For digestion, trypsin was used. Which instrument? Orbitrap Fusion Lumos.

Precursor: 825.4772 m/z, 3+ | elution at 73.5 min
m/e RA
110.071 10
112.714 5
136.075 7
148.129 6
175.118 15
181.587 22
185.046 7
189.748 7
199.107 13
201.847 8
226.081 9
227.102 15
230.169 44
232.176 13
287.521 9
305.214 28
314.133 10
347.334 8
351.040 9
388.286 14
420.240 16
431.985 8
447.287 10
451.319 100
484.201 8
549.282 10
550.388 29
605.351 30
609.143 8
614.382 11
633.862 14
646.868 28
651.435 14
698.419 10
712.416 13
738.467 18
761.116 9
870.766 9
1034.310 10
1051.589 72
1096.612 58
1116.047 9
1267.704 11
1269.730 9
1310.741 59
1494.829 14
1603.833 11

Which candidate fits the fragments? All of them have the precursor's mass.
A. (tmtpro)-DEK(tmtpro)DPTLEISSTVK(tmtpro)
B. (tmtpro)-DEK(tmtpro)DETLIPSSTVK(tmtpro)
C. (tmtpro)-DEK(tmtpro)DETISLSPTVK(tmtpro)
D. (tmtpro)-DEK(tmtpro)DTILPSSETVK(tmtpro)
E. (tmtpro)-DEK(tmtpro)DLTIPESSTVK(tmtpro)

(E)
Matched b and y ion counts: 7 for A, 7 for B, 6 for C, 9 for D and 11 for E.

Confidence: confident
Peak labels: 451.319 [y1 +K(tmtpro)], 550.388 [y2 +V], 651.435 [y3 +T], 738.467 [y4 +S], 1051.589 [y7 +PES], 420.240 [b1 +(tmtpro)-D], 549.282 [b2 +E], 1096.612 [b4 +K(tmtpro)D], 605.351 [b5++ +L], 1310.741 [b6 +T], 712.416 [b7++ +I], 646.868 [b6-H2O++], 199.107 [internal PE-CO], 227.102 [internal PE], 314.133 [internal PES], 305.214 [whole tag]